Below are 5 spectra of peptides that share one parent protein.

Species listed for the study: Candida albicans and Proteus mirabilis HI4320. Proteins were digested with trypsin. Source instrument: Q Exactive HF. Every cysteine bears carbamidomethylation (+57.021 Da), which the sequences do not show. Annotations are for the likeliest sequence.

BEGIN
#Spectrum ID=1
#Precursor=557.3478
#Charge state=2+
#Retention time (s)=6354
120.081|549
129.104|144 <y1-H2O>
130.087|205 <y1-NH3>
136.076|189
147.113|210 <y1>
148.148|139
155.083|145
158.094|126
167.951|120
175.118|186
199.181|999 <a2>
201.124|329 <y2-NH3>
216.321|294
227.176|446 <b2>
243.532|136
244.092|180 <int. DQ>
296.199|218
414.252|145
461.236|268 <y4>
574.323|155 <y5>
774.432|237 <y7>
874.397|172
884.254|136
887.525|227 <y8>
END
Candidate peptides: {"IILSLIDQAK": 0.99}

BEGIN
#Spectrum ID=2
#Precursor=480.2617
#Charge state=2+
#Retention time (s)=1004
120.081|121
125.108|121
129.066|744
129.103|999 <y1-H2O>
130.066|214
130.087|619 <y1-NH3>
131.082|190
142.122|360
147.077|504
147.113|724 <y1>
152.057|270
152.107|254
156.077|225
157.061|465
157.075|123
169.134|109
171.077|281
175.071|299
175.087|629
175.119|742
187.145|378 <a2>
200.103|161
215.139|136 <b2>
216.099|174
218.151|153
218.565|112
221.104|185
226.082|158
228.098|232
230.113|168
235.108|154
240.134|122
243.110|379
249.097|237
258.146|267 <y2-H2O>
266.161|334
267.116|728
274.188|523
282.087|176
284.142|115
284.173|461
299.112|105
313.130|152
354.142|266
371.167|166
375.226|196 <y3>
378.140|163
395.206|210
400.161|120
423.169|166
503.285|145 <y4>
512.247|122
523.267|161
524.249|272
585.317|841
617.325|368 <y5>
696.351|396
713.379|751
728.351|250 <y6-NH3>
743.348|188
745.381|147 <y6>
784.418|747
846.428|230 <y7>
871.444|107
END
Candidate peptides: {"LTQNQVEK": 0.99}

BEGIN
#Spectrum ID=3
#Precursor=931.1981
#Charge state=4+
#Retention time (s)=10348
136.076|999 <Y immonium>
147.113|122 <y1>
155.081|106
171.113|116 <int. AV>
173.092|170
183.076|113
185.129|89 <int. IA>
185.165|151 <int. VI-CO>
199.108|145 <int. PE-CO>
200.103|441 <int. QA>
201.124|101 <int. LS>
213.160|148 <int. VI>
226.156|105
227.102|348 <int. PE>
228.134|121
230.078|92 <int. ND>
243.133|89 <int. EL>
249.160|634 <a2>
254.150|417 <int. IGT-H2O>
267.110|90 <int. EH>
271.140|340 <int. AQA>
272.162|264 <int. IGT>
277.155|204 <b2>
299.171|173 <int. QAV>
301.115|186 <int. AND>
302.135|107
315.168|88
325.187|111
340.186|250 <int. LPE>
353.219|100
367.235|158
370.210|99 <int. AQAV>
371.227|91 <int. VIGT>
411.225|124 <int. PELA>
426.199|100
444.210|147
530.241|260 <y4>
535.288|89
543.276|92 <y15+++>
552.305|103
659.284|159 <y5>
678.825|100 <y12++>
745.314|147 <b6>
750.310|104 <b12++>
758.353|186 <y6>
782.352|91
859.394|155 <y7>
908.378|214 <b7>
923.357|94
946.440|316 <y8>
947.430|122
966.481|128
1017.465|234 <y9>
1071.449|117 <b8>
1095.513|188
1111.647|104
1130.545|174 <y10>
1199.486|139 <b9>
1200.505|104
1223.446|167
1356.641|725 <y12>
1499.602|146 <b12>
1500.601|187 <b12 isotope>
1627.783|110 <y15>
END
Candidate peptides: {"YLSDEHYYQANDIAQAVIGTLPELASTVEHMDK": 0.99}
Probable second peptide in the scan: TAEAAVQSVIEDQATALEALDDEYLK (3+), giving 173.092 b2 | 302.135 b3 | 444.210 b5 | 552.305 y4 | 782.352 y6 | 966.481 y8 | 1095.513 y9

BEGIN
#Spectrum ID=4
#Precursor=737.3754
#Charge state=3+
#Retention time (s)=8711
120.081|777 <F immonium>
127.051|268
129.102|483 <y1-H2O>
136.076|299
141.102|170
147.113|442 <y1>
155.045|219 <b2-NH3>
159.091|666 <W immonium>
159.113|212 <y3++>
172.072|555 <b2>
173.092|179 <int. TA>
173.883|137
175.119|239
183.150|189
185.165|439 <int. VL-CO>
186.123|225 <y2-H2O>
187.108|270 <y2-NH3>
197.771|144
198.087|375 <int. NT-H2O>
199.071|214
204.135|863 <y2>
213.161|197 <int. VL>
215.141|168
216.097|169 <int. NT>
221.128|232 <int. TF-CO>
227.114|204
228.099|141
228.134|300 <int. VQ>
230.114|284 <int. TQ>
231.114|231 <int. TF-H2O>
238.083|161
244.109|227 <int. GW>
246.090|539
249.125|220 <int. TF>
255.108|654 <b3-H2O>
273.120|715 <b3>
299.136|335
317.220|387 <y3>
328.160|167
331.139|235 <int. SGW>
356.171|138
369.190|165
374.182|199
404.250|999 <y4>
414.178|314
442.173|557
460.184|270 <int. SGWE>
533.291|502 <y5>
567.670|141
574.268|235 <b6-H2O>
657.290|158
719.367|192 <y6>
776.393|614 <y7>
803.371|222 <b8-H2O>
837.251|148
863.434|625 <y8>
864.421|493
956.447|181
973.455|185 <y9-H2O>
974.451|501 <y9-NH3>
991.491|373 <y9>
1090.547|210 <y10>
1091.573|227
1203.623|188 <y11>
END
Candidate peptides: {"GNTFTATQSVLVQSGWESLGK": 0.99}

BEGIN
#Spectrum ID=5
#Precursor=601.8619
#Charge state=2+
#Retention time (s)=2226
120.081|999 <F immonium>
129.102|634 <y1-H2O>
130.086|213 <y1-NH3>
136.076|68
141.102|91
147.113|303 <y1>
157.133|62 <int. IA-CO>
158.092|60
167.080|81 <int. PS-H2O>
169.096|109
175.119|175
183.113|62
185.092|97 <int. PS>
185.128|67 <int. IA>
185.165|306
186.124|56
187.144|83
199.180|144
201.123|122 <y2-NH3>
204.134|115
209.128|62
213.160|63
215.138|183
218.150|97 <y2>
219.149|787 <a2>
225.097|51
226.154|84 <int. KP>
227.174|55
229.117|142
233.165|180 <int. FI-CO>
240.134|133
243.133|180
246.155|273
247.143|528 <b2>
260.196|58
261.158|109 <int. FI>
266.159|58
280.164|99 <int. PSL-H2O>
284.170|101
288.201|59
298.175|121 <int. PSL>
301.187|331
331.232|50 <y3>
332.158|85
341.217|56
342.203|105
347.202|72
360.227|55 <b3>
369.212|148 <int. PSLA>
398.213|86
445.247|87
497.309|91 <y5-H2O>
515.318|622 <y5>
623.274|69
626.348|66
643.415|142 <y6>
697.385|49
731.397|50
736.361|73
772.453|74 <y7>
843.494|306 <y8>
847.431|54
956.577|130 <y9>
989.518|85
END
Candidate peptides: {"VFIAEKPSLAK": 0.99}

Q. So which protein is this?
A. DNA topoisomerase (traE, B1VJ64, Proteus mirabilis).

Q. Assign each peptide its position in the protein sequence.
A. VFIAEKPSLAK (3-13), IILSLIDQAK (89-98), YLSDEHYYQANDIAQAVIGTLPELASTVEHMDK (330-362), GNTFTATQSVLVQSGWESLGK (428-448), LTQNQVEK (723-730).

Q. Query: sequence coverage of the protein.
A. Of 772 residues, they cover 83 (11%).